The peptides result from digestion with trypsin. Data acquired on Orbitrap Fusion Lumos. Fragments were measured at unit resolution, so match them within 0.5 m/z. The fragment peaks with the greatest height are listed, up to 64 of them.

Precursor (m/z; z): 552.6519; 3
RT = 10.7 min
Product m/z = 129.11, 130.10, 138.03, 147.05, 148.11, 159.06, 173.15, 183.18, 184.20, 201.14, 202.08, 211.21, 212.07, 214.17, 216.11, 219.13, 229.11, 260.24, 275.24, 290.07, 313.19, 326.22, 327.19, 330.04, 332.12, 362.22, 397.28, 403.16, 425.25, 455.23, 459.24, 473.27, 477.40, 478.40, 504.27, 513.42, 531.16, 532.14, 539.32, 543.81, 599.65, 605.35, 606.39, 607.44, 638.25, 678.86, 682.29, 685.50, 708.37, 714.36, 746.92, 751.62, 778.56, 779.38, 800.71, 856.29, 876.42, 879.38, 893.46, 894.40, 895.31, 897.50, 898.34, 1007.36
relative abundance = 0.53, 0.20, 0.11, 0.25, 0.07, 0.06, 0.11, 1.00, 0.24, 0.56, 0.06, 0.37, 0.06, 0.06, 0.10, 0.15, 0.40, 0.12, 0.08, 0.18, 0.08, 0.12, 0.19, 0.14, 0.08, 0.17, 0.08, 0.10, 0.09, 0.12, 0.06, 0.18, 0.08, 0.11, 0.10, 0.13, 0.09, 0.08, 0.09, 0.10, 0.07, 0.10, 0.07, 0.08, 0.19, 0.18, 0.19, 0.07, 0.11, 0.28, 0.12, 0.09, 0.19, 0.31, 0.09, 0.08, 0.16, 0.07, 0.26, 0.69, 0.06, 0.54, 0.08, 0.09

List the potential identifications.
VEAM(ox)ALKPDLVNVIK [near certain]

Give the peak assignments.
201.14: a2+, 897.50: y8+, 129.11: y1-H2O+, 229.11: b2+, 211.21: b2-H2O+, 779.38: y14++, 714.36: y13++, 147.05: y1+, 678.86: y12++, 473.27: y4+, 513.42: y9++, 455.23: y4-H2O+, 260.24: y2+, 605.35: y11++, 477.40: b9-H2O++, 856.29: b8+, 898.34: y8+ iso1, 685.50: y6+

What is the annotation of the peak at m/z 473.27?
m/z 473.27 is due to y4+, that is, the last 4 residues (NVIK), charge 1+.

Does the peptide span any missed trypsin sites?
No missed sites.

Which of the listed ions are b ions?
b2 and b8.

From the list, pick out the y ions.
y1, y2, y4, y6, y8, y9, y11, y12, y13 and y14.